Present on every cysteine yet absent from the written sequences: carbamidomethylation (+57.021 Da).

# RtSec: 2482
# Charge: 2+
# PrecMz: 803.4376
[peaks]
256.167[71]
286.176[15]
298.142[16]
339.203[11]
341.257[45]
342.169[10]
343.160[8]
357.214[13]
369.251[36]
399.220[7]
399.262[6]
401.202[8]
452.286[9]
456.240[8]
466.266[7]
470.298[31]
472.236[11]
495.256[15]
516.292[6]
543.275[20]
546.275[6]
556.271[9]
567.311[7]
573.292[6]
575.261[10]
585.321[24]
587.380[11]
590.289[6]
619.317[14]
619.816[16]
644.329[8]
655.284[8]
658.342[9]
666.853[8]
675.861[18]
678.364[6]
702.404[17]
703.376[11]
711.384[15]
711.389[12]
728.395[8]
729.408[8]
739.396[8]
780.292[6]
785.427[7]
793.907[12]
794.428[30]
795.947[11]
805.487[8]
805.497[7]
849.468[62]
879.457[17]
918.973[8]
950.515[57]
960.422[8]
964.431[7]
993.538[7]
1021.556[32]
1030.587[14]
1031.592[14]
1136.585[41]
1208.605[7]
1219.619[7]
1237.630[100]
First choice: ALAITDATFDEVVLK
Certainty: 99%
Modified residues: none | Elemental formula: C73H120N16O24 | Calculated mass: 1604.8661 Da | Precursor mass error: -3.4 ppm | Explained intensity: 65% | Residues the ladder does not order: A1-L2, E11-K15
Peaks accounted for:
256.167	b3
286.176	internal AIT
341.257	y3-H2O
369.251	b4
399.262	internal LAIT
401.202	internal AITD
452.286	b5-H2O
470.298	b5
567.311	b6-H2O
585.321	b6
587.380	y5
619.317	y11^2
619.816	y11^2 13C
666.853	y12-H2O^2
675.861	y12^2
702.404	y6
711.384	y13^2
739.396	b8-H2O
794.428	precursor-H2O^2
849.468	y7
950.515	y8
1021.556	y9
1136.585	y10
1219.619	y11-H2O
1237.630	y11

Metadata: Sample: Flavobacterium sp. F52. Recorded for this sample: material: whole cells; medium: minimal A medium with glucose. The digest was prepared with trypsin. The instrument was Orbitrap Fusion.